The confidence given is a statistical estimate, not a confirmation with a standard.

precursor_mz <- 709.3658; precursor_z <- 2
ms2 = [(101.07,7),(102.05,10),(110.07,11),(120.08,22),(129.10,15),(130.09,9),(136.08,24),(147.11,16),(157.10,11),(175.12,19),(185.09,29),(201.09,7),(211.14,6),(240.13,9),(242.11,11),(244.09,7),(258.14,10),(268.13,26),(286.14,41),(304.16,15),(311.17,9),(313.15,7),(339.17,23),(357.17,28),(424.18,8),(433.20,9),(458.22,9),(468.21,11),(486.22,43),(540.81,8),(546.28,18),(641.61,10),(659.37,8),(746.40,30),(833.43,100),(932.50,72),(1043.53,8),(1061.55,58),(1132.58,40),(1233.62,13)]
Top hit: [Delta:H(2)C(2)]-TGTAEVSSILEER - 0.85
Modified residues: an acetaldehyde adduct on the N-terminus
Precursor mass error: +5.2 ppm
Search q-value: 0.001
Peak assignments: y1 +R = 175.12, y2 +E = 304.16, y3 +E = 433.20, y4 +L = 546.28, y5 +I = 659.37, y6 +S = 746.40, y7 +S = 833.43, y8 +V = 932.50, y9 +E = 1061.55, y10 +A = 1132.58, y11 +T = 1233.62, b2 +[Delta:H(2)C(2)]-TG = 185.09, b3 +T = 286.14, b4 +A = 357.17, b5 +E = 486.22, y9-H2O = 1043.53, b3-H2O = 268.13, b4-H2O = 339.17, b5-H2O = 468.21, a2 = 157.10, a3 = 258.14, a5 = 458.22, int. AE = 201.09, imm E = 102.05

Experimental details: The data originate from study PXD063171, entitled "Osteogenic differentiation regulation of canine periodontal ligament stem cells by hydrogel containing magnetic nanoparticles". The specimen is from Canis lupus lupus. Proteins extracted in urea/TEAB with protease inhibitor (EasyPep kit), reduced with TCEP, alkylated with iodoacetamide, digested 3 h, cleaned up, dried and resuspended in 0.1% formic acid; analysed on a Q Exactive. Sample details: material: periodontal ligament stem cells. Enzyme used for proteolysis: trypsin. The spectra were recorded on Q Exactive.